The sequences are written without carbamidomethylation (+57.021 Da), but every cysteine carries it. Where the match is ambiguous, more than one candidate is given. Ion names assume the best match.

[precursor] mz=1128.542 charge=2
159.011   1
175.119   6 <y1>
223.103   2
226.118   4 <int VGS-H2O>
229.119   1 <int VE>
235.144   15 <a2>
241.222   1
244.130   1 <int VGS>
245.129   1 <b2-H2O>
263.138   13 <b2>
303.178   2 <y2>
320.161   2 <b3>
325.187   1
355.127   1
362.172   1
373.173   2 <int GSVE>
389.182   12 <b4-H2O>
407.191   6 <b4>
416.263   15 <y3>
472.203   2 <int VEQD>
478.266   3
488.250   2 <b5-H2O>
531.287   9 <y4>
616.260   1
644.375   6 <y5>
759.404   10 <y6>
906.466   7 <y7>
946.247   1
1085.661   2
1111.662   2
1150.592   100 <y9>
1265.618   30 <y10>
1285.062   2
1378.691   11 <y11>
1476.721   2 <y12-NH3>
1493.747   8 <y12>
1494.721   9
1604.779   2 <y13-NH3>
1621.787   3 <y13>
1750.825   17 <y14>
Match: YVGSVEQDIDPFFDIDLQR - confident, 99%
PTMs: none | Calculated monoisotopic mass: 2255.0746 Da | Intensity explained: 91% | Cleavages seen: 16 of 18 | Protein match: Uncharacterized protein (NVIE_016560, A0A060HH70) | Protein's organism: Nitrososphaera viennensis | Residues whose order the peaks leave open: Y1-V2, P11-F12

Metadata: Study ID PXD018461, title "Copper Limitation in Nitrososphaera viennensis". Organism of origin: Nitrososphaera viennensis EN76. Conditions of this sample: strain: EN76; material: cells; treatment: copper limitation (TETA chelator); time: 13 days; extract: TRIzol protein extract. The peptides come from proteins digested with trypsin. Instrument: Q Exactive Plus. Multiply charged fragments may be listed at their singly charged m/z, since the data were charge-deconvoluted.